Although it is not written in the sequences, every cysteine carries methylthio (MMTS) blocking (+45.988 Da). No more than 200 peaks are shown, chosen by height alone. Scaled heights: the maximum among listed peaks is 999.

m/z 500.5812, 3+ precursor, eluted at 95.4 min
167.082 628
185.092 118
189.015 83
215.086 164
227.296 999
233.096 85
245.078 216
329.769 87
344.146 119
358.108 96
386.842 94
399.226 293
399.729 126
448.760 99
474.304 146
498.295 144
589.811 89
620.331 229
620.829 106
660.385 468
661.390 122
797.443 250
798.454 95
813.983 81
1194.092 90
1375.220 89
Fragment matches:
  233.10 a2
  344.15 internal-DEV
  358.11 b3-H2O
  399.23 y6++
  399.73 y6++ isotope
  448.76 y7++
  474.30 y4
  498.30 y8++
  620.33 y10++
  620.83 y10++ isotope
  660.39 y5
  661.39 y5 isotope
  797.44 y6
Best hit: EMDEVVHWLVSR (confident)
Elemental formula: C66H102N18O20S; Calculated mass: 1498.7238 Da; Mass error: -1.4 ppm; Protein: Alpha/beta-Hydrolases superfamily protein (At3g15650, F4J010); Protein positions: 256-267; Organism: Arabidopsis thaliana; Precursor neutral mass: 1498.722 Da; Residues the ladder does not order: E1-M2, D3-E4, L9-R12

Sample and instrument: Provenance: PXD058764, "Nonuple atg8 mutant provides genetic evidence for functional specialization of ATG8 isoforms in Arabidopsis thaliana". The origin of the sample is Arabidopsis thaliana. Sample details: strain: Col-0; material: seedlings, 7-day-old; extract: streptavidin pull-down of biotinylated proteins, on-bead trypsin digest. The digestion used trypsin. The spectra come from Orbitrap Exploris 480, and fragmentation was by HCD.